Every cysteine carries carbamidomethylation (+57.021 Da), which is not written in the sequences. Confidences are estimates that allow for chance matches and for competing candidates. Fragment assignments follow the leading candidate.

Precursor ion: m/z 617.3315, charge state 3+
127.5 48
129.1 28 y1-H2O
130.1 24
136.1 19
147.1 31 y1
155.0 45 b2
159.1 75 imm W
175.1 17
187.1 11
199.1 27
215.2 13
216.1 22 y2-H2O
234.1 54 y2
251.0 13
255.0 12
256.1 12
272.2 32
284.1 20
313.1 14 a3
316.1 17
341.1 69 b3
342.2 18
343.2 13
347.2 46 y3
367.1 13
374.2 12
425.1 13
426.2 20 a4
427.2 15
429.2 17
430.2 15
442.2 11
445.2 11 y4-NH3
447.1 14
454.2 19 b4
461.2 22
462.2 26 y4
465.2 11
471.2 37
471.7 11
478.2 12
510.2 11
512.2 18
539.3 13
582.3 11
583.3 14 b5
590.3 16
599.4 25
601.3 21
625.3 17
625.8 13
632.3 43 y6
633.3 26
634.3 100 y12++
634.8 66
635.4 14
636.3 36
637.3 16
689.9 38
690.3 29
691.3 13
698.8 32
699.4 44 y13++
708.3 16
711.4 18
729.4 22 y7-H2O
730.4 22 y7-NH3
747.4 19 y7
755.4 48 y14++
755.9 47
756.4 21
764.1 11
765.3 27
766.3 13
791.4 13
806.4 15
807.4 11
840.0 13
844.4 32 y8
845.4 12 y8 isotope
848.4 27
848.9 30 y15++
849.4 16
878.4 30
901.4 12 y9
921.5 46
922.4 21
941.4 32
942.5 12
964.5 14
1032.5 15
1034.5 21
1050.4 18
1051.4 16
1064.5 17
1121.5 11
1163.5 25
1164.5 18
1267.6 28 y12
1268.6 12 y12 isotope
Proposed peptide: GPWLEPLRGPN[Deamidated]GLDLSK (almost certain)
Modified residues: deamidation on N11
Formula: C84H132N22O25
Theoretical neutral mass: 1848.9734 Da
Intensity explained: 38%
Backbone bonds with an ion: 12 of 16
Source protein: Photosystem II CP43 reaction center protein (psbC, Q118V6)
Measured neutral mass: 1848.973 Da
Residues the ladder does not order: G1-P2, P6-R8, G12-L13

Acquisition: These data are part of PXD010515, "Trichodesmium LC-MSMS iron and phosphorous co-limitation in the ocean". The sample derives from Trichodesmium erythraeum IMS101. The sample: strain: IMS101. The peptides result from digestion with trypsin. Mass spectrometer: Orbitrap Fusion. Fragment tolerance: 0.5 m/z.